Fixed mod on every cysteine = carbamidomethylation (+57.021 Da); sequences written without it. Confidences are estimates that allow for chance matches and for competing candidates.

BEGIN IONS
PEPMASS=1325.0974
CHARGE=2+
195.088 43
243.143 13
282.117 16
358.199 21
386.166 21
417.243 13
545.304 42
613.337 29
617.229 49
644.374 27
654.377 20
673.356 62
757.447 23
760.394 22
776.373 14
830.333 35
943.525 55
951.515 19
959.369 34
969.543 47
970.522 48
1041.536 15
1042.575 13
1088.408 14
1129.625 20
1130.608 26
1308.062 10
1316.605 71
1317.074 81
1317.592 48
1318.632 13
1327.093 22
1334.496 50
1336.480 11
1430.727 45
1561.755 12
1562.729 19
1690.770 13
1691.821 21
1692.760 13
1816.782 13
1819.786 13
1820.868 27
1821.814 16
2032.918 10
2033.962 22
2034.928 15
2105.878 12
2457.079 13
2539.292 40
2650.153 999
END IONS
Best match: HGSYGDNVEEMDWSVGEIVGALER, probability 99%
Elemental formula: C113H169N31O41S
Theoretical neutral mass: 2648.1813 Da
Intensity explained: 26%
Cleavages seen: 15 of 23
From protein: Sulfatase N-terminal domain-containing protein (NEMVEDRAFT_v1g215719, A7SQ82)
Residues: 298-321
Precursor neutral mass: 2648.180 Da
Order taken from the database: H1-G2, Y4-D6, N7-V8, G16-E17, G20-A21, L22-R24
Ions assigned: 417.243 -> y3, 545.304 -> y5, 644.374 -> y6, 757.447 -> y7, 943.525 -> y9, 1042.575 -> y10, 1129.625 -> y11, 1430.727 -> y13, 1561.755 -> y14, 1690.770 -> y15, 2032.918 -> y18, 195.088 -> b2, 282.117 -> b3, 617.229 -> b6, 830.333 -> b8, 959.369 -> b9, 1088.408 -> b10, 1334.496 -> b12, 2457.079 -> b23-H2O, 1316.605 -> precursor-NH3(2+), 386.166 -> internal GDNV

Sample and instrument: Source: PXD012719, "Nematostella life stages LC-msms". The sample comes from Nematostella vectensis. Digestion: trypsin. What were the spectra measured on? Q Exactive. Processing: isotope clusters collapsed and converted to charge 1; other peaks left as measured.